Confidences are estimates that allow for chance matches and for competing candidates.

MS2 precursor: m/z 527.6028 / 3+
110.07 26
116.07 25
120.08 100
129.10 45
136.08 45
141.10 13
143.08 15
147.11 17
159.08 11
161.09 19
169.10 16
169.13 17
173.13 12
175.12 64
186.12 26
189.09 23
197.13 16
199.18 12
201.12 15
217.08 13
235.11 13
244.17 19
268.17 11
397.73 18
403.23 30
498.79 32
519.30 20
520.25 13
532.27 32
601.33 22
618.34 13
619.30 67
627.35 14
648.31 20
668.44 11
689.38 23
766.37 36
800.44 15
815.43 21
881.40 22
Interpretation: STVK[Carbamidomethyl]QVDFSEVER [more likely than not]
Precursor neutral mass: 1579.787 Da
Interpreted peaks:
- imm F, 120.08
- a2, 161.09
- TV-CO internal, 173.13
- y1, 175.12
- b2, 189.09
- TV internal, 201.12
- SE internal, 217.08
- FS internal, 235.11
- y3, 403.23
- y4, 532.27
- b5, 601.33
- y5, 619.30
- y6, 766.37
- b7, 815.43
- y7, 881.40

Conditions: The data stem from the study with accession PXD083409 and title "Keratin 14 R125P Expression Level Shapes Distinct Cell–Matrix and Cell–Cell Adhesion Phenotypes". The sample is from Homo sapiens. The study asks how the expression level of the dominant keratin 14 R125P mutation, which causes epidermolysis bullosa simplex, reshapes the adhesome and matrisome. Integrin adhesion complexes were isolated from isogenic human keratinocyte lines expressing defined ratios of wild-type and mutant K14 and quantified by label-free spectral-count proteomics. Experimental condition: material: integrin adhesion complexes from keratinocytes; time: 72 h culture; extract: DTBP-crosslinked integrin adhesion complex isolation, in-gel trypsin digestion. The proteins had been digested by trypsin. Instrument used: Q Exactive HF.